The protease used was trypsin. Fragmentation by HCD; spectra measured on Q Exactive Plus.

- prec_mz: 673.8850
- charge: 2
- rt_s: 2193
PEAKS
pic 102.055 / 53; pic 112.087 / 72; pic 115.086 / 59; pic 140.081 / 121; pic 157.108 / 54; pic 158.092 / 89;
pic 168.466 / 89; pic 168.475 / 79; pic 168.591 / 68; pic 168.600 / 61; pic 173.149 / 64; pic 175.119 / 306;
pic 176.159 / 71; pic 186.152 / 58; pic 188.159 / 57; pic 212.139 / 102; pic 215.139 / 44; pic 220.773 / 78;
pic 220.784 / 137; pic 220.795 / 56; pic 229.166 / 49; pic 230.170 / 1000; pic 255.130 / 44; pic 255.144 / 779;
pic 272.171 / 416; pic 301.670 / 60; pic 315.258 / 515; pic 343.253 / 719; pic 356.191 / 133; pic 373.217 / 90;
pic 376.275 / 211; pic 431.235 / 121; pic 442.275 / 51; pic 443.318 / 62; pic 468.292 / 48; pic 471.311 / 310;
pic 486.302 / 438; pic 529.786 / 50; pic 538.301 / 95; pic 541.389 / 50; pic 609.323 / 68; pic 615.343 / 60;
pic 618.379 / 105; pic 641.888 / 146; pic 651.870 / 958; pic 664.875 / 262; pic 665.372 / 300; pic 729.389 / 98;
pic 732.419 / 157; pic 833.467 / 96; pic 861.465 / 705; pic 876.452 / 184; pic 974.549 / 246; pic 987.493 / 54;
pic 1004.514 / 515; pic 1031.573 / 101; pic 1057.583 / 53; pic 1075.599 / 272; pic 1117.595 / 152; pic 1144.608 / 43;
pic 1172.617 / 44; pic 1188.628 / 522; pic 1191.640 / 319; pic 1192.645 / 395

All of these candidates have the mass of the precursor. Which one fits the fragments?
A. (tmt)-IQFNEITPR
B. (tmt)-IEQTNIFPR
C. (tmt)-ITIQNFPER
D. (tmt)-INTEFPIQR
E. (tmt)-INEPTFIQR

A, (tmt)-IQFNEITPR. Matched fragment ions of the b and y series: 15 for A, 5 for B, 3 for C, 3 for D and 3 for E.

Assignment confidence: 99%
Peak annotations: tag ion 230.170 | y2-NH3 255.144 | b1 343.253 | b5 861.465 | y8 1004.514 | a1 315.258 | y4 486.302 | y2 272.171 | b2 471.311 | y1 175.119 | p-NH3++ 665.372 | b7 1075.599 | p-H2O++ 664.875 | b6 974.549 | y7 876.452 | b4 732.419 | y3-NH3 356.191 | b3 618.379 | y6 729.389 | a5 833.467 | y3 373.217 | y1-NH3 158.092 | imm R-NH3 112.087 | a2 443.318 | y5 615.343 | y8-NH3 987.493 | y1-H2O 157.108 | imm E 102.055 | b7-H2O 1057.583 | y4-H2O 468.292 | internal IT 215.139